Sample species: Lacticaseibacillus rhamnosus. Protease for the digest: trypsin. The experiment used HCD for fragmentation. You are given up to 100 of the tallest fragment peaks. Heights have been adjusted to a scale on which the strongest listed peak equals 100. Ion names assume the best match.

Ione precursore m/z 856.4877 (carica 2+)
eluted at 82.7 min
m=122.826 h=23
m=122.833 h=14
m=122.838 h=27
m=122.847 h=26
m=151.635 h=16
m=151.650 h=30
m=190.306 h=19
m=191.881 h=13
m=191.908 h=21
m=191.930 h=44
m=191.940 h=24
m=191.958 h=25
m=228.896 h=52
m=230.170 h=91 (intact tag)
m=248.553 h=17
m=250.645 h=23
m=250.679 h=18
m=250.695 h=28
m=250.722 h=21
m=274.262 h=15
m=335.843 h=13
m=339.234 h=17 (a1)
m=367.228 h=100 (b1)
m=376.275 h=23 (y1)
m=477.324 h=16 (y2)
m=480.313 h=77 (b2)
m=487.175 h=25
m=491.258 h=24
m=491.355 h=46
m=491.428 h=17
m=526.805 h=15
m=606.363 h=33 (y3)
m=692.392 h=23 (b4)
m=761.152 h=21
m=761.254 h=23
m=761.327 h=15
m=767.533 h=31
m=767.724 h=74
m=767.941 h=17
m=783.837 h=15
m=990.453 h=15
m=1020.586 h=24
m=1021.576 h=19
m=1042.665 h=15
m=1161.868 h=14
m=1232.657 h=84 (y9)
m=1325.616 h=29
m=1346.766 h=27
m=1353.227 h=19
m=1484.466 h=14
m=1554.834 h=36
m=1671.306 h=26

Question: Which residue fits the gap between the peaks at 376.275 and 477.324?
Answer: The spacing of 101.049 matches threonine (T), whose residue mass is 101.048.

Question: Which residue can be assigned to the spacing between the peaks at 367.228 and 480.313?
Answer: The observed gap, 113.085, agrees with the residue mass of leucine or isoleucine (L/I), 113.084.

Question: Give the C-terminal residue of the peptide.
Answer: K (lysine).

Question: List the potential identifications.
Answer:
- [TMT6plex]-HLPDVISDETK[TMT6plex] | very strong